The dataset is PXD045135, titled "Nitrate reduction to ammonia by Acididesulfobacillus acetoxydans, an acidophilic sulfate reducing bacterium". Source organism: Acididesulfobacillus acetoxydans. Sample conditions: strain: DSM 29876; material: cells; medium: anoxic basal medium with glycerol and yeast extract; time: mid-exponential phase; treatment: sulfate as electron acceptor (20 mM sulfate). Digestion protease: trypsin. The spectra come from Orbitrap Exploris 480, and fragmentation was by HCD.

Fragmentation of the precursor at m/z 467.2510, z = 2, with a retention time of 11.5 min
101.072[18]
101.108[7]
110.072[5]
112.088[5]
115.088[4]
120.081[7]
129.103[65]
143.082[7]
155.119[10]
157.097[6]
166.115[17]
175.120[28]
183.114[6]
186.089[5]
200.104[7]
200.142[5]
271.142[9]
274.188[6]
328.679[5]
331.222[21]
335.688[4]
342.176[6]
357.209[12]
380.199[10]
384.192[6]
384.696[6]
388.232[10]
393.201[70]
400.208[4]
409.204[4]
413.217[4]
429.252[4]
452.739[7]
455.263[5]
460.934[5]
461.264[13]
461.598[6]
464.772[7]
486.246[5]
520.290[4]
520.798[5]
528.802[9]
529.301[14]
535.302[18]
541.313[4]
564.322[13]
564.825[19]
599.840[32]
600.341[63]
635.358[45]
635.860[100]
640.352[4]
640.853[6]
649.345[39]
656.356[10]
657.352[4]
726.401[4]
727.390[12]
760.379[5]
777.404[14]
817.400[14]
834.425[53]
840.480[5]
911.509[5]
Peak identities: immonium Q 101.07, immonium R-NH3 112.09, immonium F 120.08, a2 129.10, b2 157.10, y1 175.12, y2 274.19, y3 388.23, y7-NH3++ 409.20, y4 535.30, y5 649.35, y6-NH3 760.38, y6 777.40, y7-NH3 817.40, y7 834.43
Best hit: VGQNFNVR (0.99)
Intensity explained: 31% | Backbone bonds with an ion: 7 of 7 | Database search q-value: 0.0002 | Protein: ResB protein (DEACI_1030, A0A8S0XVJ1) | Location: 206-213 | Measured neutral mass: 932.487 Da